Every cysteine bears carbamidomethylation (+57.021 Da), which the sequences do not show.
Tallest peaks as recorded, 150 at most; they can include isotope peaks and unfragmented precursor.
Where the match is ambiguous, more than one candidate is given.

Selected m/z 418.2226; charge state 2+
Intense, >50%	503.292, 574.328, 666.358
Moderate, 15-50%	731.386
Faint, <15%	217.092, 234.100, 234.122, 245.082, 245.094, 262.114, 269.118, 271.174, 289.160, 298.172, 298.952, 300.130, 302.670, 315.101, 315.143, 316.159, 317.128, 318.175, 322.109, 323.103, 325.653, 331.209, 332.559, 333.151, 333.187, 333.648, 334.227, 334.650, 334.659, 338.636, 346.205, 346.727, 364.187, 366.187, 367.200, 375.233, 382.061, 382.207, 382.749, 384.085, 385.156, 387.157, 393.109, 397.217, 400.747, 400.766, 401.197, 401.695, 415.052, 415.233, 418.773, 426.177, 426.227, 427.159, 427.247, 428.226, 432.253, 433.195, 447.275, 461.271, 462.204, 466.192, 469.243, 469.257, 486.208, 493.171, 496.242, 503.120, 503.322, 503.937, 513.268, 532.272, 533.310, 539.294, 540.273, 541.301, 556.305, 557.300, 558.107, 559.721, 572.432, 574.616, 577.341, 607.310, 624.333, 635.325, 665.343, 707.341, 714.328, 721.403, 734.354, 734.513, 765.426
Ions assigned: y3 +SLR (375.233); y4 +G (432.253); y5 +A (503.292); y6 +A (574.328); y7 +F (721.403); b2 +NF (262.114); b3 +A (333.151); y2-NH3 (271.174); y4-NH3 (415.233); y6-NH3 (557.300); b2-NH3 (245.094); b3-H2O (315.143); b4-NH3 (387.157); a2 (234.122)
Best hit: NFAAGSLR (99%)
Chemical formula: C36H58N12O11
Error: -5.0 ppm
Share of listed intensity explained: 43%
Backbone bonds with an ion: 5 of 7
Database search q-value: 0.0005
Organism: Caulobacter vibrioides
Order taken from the database: S6-R8

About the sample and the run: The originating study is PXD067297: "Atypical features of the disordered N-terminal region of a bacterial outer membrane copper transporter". This one is from Caulobacter vibrioides NA1000. The sample: strain: NA1000; medium: PYE. For digestion, trypsin was used. MS used: timsTOF Pro.